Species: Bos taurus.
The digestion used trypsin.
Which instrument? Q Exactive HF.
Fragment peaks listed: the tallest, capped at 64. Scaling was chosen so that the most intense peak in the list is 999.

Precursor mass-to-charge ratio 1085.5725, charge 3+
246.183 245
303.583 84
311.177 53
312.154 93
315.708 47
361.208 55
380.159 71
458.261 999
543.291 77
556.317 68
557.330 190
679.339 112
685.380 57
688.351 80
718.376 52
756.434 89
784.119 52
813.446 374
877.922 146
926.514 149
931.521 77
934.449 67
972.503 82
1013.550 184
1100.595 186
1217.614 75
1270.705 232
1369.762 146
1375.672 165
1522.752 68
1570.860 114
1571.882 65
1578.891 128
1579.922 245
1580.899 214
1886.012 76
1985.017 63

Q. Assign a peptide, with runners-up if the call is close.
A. ASLDRPFTSLESAFYSIVGLSSLGAQVPDVK
Confidence: almost certain

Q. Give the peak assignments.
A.
246.183 y2
361.208 y3
458.261 y4
557.330 y5
685.380 y6
756.434 y7
813.446 y8
926.514 y9
1013.550 y10
1100.595 y11
1270.705 y13
1369.762 y14
543.291 b5
1217.614 b11
1375.672 b13
688.351 b13 2+
1522.752 b14
1985.017 b18
931.521 y18-H2O 2+
679.339 b13-H2O 2+
877.922 b16-H2O 2+
934.449 b17-H2O 2+
312.154 internal-VPD